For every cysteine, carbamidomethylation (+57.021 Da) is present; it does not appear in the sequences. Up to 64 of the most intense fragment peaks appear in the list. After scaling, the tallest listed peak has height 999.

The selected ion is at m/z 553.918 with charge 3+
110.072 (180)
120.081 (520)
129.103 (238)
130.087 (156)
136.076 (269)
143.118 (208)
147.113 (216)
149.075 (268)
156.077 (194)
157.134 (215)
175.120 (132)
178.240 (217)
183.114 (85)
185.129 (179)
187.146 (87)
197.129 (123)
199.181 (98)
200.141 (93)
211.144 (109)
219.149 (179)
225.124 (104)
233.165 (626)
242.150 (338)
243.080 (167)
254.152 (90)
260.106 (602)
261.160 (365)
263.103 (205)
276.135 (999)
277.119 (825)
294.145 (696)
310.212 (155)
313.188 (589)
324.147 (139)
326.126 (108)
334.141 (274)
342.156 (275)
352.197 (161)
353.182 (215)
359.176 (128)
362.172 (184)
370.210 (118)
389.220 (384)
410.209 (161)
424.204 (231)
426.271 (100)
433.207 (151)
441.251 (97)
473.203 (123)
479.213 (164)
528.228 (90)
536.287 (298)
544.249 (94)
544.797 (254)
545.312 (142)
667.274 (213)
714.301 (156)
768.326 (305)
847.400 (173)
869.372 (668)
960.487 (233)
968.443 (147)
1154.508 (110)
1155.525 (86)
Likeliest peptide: MQVFDAVTTGMHWH (confidence 99%)
Theoretical neutral mass: 1658.7334 Da
Peak assignments: 156.077 y1; 342.156 y2; 479.213 y3; 667.274 y5; 334.141 y5++; 768.326 y6; 869.372 y7; 968.443 y8; 1154.508 y10; 260.106 b2; 359.176 b3; 324.147 y2-H2O; 243.080 b2-NH3; 326.126 GMH internal; 362.172 VFD internal; 433.207 VFDA internal; 110.072 imm. H; 120.081 imm. F

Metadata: Source species: Moorella thermoacetica ATCC 39073. Peptides were produced with trypsin as the protease. Which instrument and fragmentation? Orbitrap Fusion Lumos and HCD.